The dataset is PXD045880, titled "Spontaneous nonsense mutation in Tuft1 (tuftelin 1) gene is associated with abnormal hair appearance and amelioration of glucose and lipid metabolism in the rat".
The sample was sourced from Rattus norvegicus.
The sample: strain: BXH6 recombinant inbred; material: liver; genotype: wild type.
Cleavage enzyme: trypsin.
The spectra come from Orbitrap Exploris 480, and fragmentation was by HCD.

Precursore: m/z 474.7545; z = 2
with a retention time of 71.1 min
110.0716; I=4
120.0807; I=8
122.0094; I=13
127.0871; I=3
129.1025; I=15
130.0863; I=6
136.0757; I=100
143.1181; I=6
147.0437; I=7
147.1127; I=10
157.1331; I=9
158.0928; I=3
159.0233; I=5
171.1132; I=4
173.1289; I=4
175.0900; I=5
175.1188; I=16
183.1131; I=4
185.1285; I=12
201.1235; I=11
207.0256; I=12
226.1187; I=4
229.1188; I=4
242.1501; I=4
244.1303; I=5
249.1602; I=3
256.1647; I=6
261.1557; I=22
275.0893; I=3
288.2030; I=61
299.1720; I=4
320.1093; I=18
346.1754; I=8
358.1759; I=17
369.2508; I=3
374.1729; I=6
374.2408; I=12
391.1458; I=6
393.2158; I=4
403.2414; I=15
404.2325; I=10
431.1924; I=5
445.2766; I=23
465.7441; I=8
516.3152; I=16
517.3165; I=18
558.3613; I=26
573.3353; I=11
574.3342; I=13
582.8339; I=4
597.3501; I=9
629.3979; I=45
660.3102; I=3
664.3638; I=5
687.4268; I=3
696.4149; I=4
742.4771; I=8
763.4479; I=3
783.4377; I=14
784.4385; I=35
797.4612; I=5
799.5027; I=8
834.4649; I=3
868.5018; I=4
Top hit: C(mmts)GLALALNK
Confidence in the match: 99%
PTMs: methylthio (MMTS) blocking on C1 | Calculated mass: 947.4932 Da | Precursor mass error: +1.3 ppm | Cleavages seen: 8 of 8 | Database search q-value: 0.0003 | Measured neutral mass: 947.494 Da
Fragment annotation:
110.0716; I=4 = none
120.0807; I=8 = none
122.0094; I=13 = a1
127.0871; I=3 = none
129.1025; I=15 = y1-18
130.0863; I=6 = y1-17
136.0757; I=100 = none
143.1181; I=6 = none
147.0437; I=7 = none
147.1127; I=10 = y1
157.1331; I=9 = none
158.0928; I=3 = none
159.0233; I=5 = none
171.1132; I=4 = none
173.1289; I=4 = none
175.0900; I=5 = none
175.1188; I=16 = none
183.1131; I=4 = none
185.1285; I=12 = none
201.1235; I=11 = none
207.0256; I=12 = b2
226.1187; I=4 = none
229.1188; I=4 = none
242.1501; I=4 = internal-GLA
244.1303; I=5 = y2-17
249.1602; I=3 = none
256.1647; I=6 = internal-ALA
261.1557; I=22 = y2
275.0893; I=3 = none
288.2030; I=61 = none
299.1720; I=4 = internal-ALN
320.1093; I=18 = b3
346.1754; I=8 = none
358.1759; I=17 = none
369.2508; I=3 = internal-LALA
374.1729; I=6 = none
374.2408; I=12 = y3
391.1458; I=6 = b4
393.2158; I=4 = none
403.2414; I=15 = none
404.2325; I=10 = none
431.1924; I=5 = none
445.2766; I=23 = y4
465.7441; I=8 = prec-18^2
516.3152; I=16 = none
517.3165; I=18 = none
558.3613; I=26 = y5
573.3353; I=11 = none
574.3342; I=13 = none
582.8339; I=4 = none
597.3501; I=9 = none
629.3979; I=45 = y6
660.3102; I=3 = none
664.3638; I=5 = none
687.4268; I=3 = none
696.4149; I=4 = none
742.4771; I=8 = y7
763.4479; I=3 = none
783.4377; I=14 = none
784.4385; I=35 = none
797.4612; I=5 = none
799.5027; I=8 = y8
834.4649; I=3 = none
868.5018; I=4 = none